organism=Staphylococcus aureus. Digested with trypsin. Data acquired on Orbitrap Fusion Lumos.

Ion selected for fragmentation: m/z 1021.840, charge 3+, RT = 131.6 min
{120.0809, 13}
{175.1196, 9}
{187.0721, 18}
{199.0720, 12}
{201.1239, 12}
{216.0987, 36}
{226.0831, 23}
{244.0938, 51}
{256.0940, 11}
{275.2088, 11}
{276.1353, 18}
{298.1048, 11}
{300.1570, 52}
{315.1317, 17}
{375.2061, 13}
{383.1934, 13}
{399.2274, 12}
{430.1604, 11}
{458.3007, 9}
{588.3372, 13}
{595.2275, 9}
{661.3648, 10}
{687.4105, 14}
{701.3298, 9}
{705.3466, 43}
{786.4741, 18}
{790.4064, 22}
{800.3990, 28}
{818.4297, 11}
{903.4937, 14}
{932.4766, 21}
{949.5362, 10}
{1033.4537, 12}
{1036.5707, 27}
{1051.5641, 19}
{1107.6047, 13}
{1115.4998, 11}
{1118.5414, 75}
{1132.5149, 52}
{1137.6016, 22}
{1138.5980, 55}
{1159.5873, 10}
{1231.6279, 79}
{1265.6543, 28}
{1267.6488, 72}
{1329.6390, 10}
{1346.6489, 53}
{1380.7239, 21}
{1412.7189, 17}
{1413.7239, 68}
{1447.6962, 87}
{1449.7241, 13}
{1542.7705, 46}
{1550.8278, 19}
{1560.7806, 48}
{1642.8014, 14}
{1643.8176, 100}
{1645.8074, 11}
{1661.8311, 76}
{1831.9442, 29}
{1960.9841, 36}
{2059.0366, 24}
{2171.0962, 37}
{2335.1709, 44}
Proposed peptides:
1. NEADSLVFQVEK(+42.01)TLTDLGENIGEEDKK (0.90)
Modifications: acetylation on K12; Matched intensity: 64%; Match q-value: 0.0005; Protein match: Chaperone protein DnaK (dnaK, P45554); Residues: 507-533; Taxon: Staphylococcus aureus
Annotation:
* 275.21 = y2 +KK
* 705.35 = y6
* 818.43 = y7 +I
* 932.48 = y8 +N
* 1118.54 = y10 +GE
* 1231.63 = y11 +L
* 1346.65 = y12 +D
* 1447.70 = y13 +T
* 1560.78 = y14 +L
* 1661.83 = y15 +T
* 1831.94 = y16 +K(+42.01)
* 1960.98 = y17 +E
* 2335.17 = y20 +FQV
* 244.09 = b2 +NE
* 315.13 = b3 +A
* 430.16 = b4 +D
* 1329.64 = y12-NH3
* 1542.77 = y14-H2O
* 1643.82 = y15-H2O
* 2171.10 = y19-NH3
* 1159.59 = y20-NH3++
* 1265.65 = y22-NH3++
* 226.08 = b2-H2O
* 298.10 = b3-NH3
* 800.40 = b14-NH3++
* 216.10 = a2
* 187.07 = internal AD
* 201.12 = internal SL
* 276.14 = internal FQ
* 300.16 = internal EK(+42.01)
* 375.21 = internal VFQ
* 399.23 = internal VEK(+42.01)
* 120.08 = imm(F)